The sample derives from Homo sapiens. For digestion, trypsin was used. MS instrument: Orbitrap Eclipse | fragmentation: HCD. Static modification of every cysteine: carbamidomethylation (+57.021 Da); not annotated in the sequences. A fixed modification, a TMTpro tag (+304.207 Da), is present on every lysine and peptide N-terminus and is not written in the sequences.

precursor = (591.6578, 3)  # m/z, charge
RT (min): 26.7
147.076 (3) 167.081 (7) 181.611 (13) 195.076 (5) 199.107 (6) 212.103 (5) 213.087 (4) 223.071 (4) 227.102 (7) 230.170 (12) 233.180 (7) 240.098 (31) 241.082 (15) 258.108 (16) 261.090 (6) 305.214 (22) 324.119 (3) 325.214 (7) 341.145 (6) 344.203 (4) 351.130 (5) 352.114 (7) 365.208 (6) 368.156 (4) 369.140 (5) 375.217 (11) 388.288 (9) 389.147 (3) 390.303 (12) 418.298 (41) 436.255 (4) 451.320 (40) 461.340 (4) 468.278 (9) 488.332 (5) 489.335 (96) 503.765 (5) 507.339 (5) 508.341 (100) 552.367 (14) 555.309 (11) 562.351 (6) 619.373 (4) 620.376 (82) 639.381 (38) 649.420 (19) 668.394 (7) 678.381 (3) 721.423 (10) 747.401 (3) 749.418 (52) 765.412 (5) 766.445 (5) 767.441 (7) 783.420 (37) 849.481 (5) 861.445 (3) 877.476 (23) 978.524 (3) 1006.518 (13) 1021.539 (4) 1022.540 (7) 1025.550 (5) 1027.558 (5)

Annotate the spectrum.
int EQ-H2O (240.10); int EQ (258.11); int ME (261.09); cleaved tag (305.21); int MEQ (389.15); a1 (390.30); b1 (418.30); y1 (451.32); a2 (461.34); b2 (489.34); y6-H2O 2+ (503.77); y2 (508.34); b3 (620.38); y3 (639.38); a4 (721.42); b4 (749.42); y4 (767.44); a5 (849.48); b5 (877.48); a6 (978.52); b6 (1006.52)

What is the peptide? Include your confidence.
LAMEQEQMGK
Assignment confidence: very high, 99%
Lower-ranked matches: none